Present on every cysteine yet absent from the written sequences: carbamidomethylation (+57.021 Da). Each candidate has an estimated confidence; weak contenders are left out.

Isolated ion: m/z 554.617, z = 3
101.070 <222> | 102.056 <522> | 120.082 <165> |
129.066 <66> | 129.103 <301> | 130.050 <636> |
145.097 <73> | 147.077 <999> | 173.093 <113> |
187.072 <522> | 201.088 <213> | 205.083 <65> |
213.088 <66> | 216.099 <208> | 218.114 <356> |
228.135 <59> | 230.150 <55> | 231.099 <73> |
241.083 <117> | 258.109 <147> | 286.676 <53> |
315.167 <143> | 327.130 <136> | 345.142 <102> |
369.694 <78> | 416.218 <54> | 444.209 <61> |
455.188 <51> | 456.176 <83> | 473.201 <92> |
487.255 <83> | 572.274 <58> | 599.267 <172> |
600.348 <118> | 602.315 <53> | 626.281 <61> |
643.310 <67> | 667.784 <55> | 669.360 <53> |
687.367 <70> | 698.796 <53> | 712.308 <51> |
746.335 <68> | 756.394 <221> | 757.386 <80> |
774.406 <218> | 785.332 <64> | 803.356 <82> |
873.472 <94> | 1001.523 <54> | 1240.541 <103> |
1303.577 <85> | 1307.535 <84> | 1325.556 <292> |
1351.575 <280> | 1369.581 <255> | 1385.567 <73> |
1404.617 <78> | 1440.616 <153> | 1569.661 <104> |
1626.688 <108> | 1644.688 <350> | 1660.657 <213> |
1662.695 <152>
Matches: {"TAKDALSSVQESQVAQ": "confident, 99%"}
Mods: none
Calculated monoisotopic mass: 1660.8268 Da
Species: Homo sapiens
Peak annotations: immonium E 102.056 | y1-18 129.066 | y1-17 130.050 | a2 145.097 | y1 147.077 | b2 173.093 | y2-17 201.088 | y2 218.114 | int AKD 315.167 | int QES-18 327.130 | int QES 345.142 | b4 416.218 | int SVQE 444.209 | int QESQ 473.201 | b5 487.255 | b6 600.348 | y6-18 643.310 | b7-18 669.360 | b7 687.367 | b8-18 756.394 | b8-17 757.386 | b8 774.406 | b9 873.472 | b10 1001.523

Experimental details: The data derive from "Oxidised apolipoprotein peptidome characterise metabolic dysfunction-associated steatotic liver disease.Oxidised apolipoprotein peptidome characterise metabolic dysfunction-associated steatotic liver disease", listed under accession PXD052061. Organism of origin: Homo sapiens. Sample details: material: serum. Note that the peptides were measured with no protease digestion. For these measurements the instrument was Q Exactive.